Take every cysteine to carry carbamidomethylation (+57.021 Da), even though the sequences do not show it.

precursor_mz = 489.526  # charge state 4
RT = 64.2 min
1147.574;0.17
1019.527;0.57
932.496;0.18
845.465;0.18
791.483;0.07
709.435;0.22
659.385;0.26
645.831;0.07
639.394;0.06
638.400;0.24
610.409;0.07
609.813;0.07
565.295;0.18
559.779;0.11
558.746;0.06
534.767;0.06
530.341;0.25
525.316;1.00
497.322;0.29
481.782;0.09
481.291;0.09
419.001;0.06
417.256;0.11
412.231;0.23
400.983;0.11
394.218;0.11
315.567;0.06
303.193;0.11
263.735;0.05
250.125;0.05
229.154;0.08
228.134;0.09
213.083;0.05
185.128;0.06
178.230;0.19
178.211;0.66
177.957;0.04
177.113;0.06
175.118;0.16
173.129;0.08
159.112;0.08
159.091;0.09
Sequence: RGPTLIAVQSSWELK(gg)R (confidence 0.99)
Formula: C86H143N27O25
Calculated mass: 1954.0748 Da
Intensity explained: 64%
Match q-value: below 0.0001
Protein: DNA polymerase epsilon catalytic subunit A (POLE, Q07864)
Precursor neutral mass: 1954.075 Da
Marked peaks:
  159.09 imm(W)
  175.12 y1
  185.13 IA internal
  228.13 VQ internal
  394.22 b4-H2O
  412.23 b4
  417.26 y2
  497.32 a5
  525.32 b5
  530.34 y3
  565.30 y8-H2O^2+
  610.41 a6
  638.40 b6
  659.39 y4
  709.44 b7
  791.48 b8-NH3
  845.47 y5
  932.50 y6
  1019.53 y7

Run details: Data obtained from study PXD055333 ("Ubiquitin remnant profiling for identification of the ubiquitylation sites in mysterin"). Species: Homo sapiens. The sample: strain: HEK293T; material: cells; genotype: mysterin RING finger mutant (H4014N) overexpression; extract: K-ε-GG ubiquitin remnant peptide enrichment. Proteins were subjected to digestion with trypsin. How were the spectra acquired? On Orbitrap Fusion Lumos, using HCD.